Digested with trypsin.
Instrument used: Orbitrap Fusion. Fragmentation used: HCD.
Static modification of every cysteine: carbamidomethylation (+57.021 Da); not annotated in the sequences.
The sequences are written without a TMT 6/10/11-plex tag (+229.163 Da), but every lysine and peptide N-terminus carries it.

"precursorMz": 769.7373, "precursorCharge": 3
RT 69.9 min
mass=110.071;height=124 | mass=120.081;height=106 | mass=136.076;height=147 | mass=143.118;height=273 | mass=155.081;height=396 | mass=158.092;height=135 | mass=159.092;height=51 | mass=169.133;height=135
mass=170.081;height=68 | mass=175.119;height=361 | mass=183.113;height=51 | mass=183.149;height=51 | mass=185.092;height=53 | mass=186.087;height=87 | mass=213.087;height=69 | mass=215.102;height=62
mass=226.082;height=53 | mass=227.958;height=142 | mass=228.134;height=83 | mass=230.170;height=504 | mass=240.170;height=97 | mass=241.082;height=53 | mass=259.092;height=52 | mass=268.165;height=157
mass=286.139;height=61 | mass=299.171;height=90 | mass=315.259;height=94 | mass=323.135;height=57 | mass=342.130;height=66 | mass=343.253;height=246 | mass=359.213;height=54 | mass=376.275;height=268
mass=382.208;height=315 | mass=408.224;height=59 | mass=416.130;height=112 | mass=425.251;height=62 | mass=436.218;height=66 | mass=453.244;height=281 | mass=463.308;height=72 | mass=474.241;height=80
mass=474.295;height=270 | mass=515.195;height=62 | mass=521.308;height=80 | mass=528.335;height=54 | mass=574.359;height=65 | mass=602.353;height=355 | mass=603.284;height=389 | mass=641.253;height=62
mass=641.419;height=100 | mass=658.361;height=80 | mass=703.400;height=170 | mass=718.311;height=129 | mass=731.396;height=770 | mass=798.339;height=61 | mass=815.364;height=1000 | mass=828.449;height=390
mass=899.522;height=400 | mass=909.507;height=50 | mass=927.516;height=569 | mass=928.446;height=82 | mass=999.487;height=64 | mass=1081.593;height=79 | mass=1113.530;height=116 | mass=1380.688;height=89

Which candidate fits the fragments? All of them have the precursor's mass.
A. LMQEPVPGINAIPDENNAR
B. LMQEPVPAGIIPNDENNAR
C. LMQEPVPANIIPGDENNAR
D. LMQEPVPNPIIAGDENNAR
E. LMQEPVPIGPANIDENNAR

A
Matches among the b and y ions: 16 for A, 11 for B, 11 for C, 11 for D and 12 for E.

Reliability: very high, 99%
Fragment matches:
155.081: PG internal
158.092: y1-NH3
175.119: y1
185.092: PD-CO internal
186.087: NA internal
213.087: PD internal
228.134: IN internal
230.170: cleaved tag
268.165: PGI internal
299.171: INA internal
315.259: a1
342.130: PDE internal
343.253: b1
382.208: PGIN internal
453.244: PGINA internal
474.241: y4
474.295: b2
574.359: a3
602.353: b3
603.284: y5
641.253: PDENNA internal
703.400: a4
718.311: y6
731.396: b4
798.339: y7-NH3
815.364: y7
828.449: b5
899.522: a6
909.507: b6-H2O
927.516: b6
928.446: y8
999.487: y9
1081.593: b8
1113.530: y10
1380.688: y13